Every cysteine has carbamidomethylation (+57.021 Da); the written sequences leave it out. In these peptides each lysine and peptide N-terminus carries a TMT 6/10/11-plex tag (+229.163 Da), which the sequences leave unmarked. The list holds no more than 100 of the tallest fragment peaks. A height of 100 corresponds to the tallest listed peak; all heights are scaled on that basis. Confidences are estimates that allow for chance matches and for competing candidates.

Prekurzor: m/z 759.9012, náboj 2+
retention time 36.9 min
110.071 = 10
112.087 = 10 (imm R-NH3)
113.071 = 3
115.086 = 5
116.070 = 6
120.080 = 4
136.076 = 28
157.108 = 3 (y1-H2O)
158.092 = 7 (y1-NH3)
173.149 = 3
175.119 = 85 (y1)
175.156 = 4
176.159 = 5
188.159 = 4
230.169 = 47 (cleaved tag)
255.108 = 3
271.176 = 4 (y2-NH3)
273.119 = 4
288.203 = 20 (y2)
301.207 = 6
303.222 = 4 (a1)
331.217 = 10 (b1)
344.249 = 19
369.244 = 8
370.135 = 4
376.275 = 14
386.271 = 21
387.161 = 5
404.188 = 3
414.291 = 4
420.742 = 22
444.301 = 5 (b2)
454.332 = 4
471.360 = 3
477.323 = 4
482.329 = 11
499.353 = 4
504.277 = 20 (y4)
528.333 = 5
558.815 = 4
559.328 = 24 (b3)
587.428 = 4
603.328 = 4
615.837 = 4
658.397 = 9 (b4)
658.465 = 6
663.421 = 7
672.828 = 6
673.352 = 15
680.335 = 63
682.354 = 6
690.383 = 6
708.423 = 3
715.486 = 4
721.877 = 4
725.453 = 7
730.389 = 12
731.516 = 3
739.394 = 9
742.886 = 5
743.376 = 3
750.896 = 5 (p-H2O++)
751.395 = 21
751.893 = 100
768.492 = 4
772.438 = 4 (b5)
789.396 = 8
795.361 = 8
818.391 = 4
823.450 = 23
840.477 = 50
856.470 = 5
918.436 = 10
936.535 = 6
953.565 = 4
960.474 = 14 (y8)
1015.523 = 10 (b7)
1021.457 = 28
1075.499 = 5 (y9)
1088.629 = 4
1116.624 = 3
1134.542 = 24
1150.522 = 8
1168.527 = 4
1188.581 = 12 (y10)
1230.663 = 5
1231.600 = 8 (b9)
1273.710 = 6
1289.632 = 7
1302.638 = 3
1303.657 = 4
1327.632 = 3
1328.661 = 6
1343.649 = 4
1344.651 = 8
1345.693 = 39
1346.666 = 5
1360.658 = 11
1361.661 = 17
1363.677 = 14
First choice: TLDVNQDSELR (very high, 99%)
Chemical formula: C60[13C]4H108N17[15N]O24 | Share of listed intensity explained: 27% | Bonds covered: 8 of 10 | Source protein: Protein S100-A13 (S100a13, P97352) | Protein positions: 62-72 | Residues the ladder does not order: Q6-D7, S8-E9

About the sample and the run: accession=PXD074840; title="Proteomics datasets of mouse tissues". This one is from Mus musculus. The proteins underwent trypsin digestion. Instrument and fragmentation method: Orbitrap Exploris 240, HCD.